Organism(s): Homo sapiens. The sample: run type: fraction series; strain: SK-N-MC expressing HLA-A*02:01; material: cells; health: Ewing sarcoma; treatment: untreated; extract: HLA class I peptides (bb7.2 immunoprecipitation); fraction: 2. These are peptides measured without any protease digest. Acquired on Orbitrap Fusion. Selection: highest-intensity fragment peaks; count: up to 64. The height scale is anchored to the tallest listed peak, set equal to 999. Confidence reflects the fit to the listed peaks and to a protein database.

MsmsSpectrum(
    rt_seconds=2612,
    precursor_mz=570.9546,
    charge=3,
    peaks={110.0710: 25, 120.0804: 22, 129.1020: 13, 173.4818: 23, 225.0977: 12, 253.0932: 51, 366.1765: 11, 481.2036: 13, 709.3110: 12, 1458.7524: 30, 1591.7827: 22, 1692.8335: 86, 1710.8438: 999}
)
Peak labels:
1458.7524,y12
253.0932,b2 +DH
366.1765,b3 +L
481.2036,b4 +D
709.3110,b6 +ID
1591.7827,b13
225.0977,a2
1710.8438,prec
110.0710,immonium H
120.0804,immonium F
Likeliest peptide: DHLDIDHNKKIDFT
Confidence: 0.90
Modifications: none
Molecular formula: C75H115N21O25
Precursor error: +2.7 ppm
Intensity explained: 91%
Stretches of unproven order: D1-H2, I5-D6, H7-F13